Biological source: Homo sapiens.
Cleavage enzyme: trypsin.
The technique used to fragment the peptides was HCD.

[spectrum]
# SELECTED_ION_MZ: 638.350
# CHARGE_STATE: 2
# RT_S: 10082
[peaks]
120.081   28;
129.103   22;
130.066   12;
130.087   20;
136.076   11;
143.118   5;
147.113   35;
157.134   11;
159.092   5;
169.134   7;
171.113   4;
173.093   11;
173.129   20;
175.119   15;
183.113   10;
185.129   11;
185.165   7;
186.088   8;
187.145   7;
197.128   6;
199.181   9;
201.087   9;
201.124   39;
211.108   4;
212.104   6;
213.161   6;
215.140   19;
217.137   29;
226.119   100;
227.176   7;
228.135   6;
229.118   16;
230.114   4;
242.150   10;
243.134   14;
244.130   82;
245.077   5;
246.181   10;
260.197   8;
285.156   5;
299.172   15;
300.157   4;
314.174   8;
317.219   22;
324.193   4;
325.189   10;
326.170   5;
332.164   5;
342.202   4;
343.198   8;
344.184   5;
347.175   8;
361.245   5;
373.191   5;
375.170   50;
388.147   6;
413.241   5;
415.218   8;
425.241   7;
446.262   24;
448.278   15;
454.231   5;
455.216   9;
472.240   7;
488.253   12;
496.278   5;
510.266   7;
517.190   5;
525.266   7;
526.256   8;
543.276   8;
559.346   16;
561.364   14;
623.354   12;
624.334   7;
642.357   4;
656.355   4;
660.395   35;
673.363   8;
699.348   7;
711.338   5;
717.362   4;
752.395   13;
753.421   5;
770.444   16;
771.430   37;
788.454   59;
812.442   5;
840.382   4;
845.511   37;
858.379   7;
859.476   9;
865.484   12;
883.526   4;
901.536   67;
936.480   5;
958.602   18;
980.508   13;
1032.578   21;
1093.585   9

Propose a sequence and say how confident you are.
[+43.0058]-SLMIQTLEAVK (confident)

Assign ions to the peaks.
129.103: y1-H2O
130.087: y1-NH3
143.118: internal AV-CO
147.113: y1
171.113: internal AV
173.093: internal EA-CO
187.145: internal TL-CO
197.128: internal TL-H2O
201.087: internal EA
212.104: internal QT-H2O
215.140: internal TL
226.119: b2-H2O
230.114: internal QT
242.150: internal IQ
243.134: internal LE
244.130: b2
246.181: y2
300.157: internal EAV
314.174: internal LEA
317.219: y3
325.189: internal IQT-H2O
326.170: internal TLE-H2O
343.198: internal IQT
344.184: internal TLE
347.175: a3
373.191: internal MIQ
375.170: b3
413.241: internal LEAV
415.218: internal TLEA
446.262: y4
472.240: internal QTLE
488.253: b4
559.346: y5
660.395: y6
699.348: b6-H2O
717.362: b6
770.444: y7-H2O
771.430: y7-NH3
788.454: y7
812.442: b7-H2O
883.526: y8-H2O
901.536: y8
1032.578: y9
Likely also present: EVLTGNDEVIGQVLSTLK (3+, m/z 639.02): b2 229.118, y2 260.197, b3 342.202, y3 361.245, y4 448.278, y5 561.364, y8 845.511